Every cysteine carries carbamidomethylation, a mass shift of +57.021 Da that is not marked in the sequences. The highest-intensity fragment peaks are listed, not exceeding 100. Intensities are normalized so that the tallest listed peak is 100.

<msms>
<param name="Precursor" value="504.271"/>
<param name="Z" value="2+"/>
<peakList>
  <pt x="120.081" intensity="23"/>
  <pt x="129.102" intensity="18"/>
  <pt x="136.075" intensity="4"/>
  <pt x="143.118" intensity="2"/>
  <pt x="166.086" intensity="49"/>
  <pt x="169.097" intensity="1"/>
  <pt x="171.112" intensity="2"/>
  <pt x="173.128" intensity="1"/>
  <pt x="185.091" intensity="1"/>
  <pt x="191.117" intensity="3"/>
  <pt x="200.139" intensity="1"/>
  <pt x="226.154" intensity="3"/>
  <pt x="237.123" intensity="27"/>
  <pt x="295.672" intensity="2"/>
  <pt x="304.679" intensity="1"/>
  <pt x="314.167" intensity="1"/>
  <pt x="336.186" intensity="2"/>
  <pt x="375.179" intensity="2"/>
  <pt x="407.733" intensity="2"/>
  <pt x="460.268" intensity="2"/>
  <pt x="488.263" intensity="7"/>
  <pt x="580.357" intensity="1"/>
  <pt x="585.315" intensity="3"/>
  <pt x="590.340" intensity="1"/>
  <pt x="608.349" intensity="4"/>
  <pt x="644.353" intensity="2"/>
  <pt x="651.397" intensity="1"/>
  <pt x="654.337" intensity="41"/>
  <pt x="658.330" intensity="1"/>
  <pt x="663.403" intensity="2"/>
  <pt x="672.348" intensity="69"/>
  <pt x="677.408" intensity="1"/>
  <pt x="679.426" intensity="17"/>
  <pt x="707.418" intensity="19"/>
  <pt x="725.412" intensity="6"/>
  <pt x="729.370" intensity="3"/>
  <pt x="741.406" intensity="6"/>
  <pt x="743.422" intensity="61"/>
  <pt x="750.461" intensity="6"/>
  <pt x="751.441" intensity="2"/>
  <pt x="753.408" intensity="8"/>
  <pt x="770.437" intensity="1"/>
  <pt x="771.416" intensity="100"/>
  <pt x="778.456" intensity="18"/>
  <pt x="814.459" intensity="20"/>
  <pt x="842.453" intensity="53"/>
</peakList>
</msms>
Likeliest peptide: M(+15.99)ARLPSVAF
Posterior probability: 99%
Could also be: none close
PTMs: oxidation on M1 | Chemical formula: C45H74N12O12S | Share of listed intensity explained: 85% | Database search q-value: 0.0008 | Protein match: Neurogenic locus notch homolog protein 2 (NOTCH2, Q04721) | Neutral mass: 1006.527 Da | Residues whose order the peaks leave open: M1-R3
Annotation: 120.081 immonium F | 143.118 int VA-CO | 166.086 y1+ | 171.112 int VA | 185.091 int PS | 237.123 y2+ | 375.179 b3+ | 460.268 a4+ | 488.263 b4+ | 585.315 b5+ | 608.349 b6-CH4SO+ | 644.353 a6+ | 654.337 b6-H2O+ | 672.348 b6+ | 707.418 b7-CH4SO+ | 743.422 a7+ | 753.408 b7-H2O+ | 771.416 b7+ | 778.456 b8-CH4SO+ | 814.459 a8+ | 842.453 b8+

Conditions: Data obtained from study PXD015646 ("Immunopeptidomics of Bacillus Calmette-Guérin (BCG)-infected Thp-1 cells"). Sample conditions: organism: Homo sapiens infected with Mycobacterium bovis BCG; strain: THP-1; material: macrophage-like cells (PMA-differentiated); treatment: infection with BCG-GFP; extract: HLA class I-bound peptides (W6/32 immunoprecipitation); fraction: pooled odd HPLC fractions. Prep note: protease digestion skipped. The data come from Orbitrap Fusion Lumos.